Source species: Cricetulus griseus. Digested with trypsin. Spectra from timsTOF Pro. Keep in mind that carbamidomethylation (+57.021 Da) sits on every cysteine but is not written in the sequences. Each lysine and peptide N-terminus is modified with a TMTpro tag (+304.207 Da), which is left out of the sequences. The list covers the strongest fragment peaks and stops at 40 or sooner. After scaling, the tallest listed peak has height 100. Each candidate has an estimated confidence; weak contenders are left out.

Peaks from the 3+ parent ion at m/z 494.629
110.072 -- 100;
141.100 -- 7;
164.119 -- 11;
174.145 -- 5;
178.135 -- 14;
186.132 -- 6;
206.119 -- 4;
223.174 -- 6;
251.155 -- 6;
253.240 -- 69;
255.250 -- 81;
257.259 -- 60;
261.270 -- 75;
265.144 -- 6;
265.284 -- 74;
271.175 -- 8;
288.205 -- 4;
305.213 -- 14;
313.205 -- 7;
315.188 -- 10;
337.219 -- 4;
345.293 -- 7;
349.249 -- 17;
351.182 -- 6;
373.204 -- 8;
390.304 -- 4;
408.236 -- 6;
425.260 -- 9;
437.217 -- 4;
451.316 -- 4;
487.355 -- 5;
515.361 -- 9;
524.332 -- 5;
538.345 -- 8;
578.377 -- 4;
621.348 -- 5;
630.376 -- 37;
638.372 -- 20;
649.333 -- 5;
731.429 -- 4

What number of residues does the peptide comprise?
10 residues long.

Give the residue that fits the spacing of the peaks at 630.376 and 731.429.
A gap of 101.053 fits threonine (T), residue mass 101.048.

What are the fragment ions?
288.205  y2 +LR
425.260  y3 +H
524.332  y4 +V
638.372  y5 +N
515.361  b2 +PL
630.376  b3 +D
731.429  b4 +T
271.175  y2-NH3
408.236  y3-NH3
621.348  y5-NH3
487.355  a2
110.072  imm H
305.213  intact tag

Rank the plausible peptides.
PLDTINVHLR
Certainty: 99%

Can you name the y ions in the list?
y2, y3, y4 and y5.

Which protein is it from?
Lysosomal alpha-glucosidase (A0A8C2QK49), residues 809 to 818 (shared; other genes: 1).